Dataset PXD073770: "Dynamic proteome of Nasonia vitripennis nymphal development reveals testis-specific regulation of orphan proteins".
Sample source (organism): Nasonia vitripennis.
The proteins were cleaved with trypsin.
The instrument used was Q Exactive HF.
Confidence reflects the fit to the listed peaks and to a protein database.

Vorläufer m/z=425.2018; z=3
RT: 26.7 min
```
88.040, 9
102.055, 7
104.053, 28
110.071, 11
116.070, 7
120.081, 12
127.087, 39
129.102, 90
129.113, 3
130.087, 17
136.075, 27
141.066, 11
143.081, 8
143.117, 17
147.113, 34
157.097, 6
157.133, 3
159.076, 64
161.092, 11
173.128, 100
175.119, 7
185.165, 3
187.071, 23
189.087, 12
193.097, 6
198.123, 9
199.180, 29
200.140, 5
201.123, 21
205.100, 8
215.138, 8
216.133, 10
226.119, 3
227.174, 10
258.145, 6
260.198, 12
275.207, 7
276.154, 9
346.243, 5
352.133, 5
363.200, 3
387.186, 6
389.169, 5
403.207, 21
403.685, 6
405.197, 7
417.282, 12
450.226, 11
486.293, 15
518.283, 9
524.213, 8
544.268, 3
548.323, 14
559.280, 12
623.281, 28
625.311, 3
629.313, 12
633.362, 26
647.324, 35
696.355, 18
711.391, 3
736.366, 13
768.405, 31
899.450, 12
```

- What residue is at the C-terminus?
  Lysine, symbol K.

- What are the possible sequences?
  DASTMGYMAAKK (99%)

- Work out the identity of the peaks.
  [(147.113, "y1"), (275.207, "y2"), (346.243, "y3"), (417.282, "y4"), (548.323, "y5"), (711.391, "y6"), (768.405, "y7"), (899.450, "y8"), (450.226, "y8 2+"), (544.268, "y10 2+"), (187.071, "b2"), (129.102, "y1-H2O"), (130.087, "y1-NH3"), (88.040, "a1"), (159.076, "a2"), (352.133, "internal-MGY"), (104.053, "imm. M"), (136.075, "imm. Y")]